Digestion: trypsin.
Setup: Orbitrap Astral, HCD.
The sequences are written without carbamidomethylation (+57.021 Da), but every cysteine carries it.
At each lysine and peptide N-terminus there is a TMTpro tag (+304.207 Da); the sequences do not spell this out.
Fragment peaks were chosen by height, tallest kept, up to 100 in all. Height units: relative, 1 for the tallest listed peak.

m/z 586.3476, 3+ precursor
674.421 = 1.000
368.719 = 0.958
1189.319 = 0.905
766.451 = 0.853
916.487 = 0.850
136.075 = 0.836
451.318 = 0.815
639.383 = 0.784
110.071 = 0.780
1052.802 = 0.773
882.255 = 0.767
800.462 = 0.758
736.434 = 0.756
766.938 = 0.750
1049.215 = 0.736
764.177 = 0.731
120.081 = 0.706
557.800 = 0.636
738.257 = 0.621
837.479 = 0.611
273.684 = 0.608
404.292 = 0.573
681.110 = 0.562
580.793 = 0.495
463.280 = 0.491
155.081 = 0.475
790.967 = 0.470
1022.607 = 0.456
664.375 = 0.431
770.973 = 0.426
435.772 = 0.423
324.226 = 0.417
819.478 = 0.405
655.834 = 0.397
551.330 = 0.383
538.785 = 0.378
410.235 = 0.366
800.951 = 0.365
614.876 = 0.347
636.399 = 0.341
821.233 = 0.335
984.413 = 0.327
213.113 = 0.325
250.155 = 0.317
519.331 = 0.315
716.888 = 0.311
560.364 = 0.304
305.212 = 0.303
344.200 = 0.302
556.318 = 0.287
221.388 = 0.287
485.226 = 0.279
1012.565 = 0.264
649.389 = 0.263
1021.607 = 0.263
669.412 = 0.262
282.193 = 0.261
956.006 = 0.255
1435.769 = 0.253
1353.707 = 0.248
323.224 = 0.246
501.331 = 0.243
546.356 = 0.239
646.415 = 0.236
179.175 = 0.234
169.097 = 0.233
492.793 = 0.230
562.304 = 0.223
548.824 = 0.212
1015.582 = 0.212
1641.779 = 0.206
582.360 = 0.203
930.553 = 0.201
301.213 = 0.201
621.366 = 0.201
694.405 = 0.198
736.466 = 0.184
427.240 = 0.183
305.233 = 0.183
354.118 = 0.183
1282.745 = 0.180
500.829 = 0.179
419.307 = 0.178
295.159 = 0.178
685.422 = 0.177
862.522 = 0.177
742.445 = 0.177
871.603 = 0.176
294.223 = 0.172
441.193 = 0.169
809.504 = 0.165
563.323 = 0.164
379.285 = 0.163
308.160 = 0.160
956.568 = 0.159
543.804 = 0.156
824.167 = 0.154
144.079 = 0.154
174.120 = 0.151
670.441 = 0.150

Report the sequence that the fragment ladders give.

The precursor at m/z 586.3476 with charge 3+ has a neutral mass of 1756.021 Da.

y series read C-terminus first; origin at water plus a proton (19.018):
y1 451.318: +432.300 = K(+304.21)
y2 582.360: +131.042 = M
y3 639.383: +57.023 = G
y4 736.434: +97.051 = P
Going from the last y ion to the whole peptide (MH+): 1020.59 = a gap that this step does not resolve

The b ions, taken from the N-terminus, build up from a proton (1.007):
b2 546.356: +545.349 = perhaps L/I + Q, after taking off the terminal +304.21 (order unknown)
b3 674.421: +128.065 = Q
b4 837.479: +163.058 = Y
b6 1021.607: +184.128 = perhaps A + L/I (order unknown)

These singly charged ions give only part of the sequence: [gap 545.349]QY[gap 184.128]PGMK.

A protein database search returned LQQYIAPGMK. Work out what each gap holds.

545.349 Da is (tmtpro)-LQ, whose residues add up to 545.350.
184.128 Da is IA, whose residues add up to 184.121.
The whole peptide comes to 1756.020 Da, against 1756.021 measured.

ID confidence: secure
Peak identities: 136.075 = Y immonium; 305.212 = intact tag; 368.719 = y4^2+; 451.318 = y1; 546.356 = b2; 582.360 = y2; 639.383 = y3; 646.415 = a3; 674.421 = b3; 736.434 = y4; 837.479 = b4; 1021.607 = b6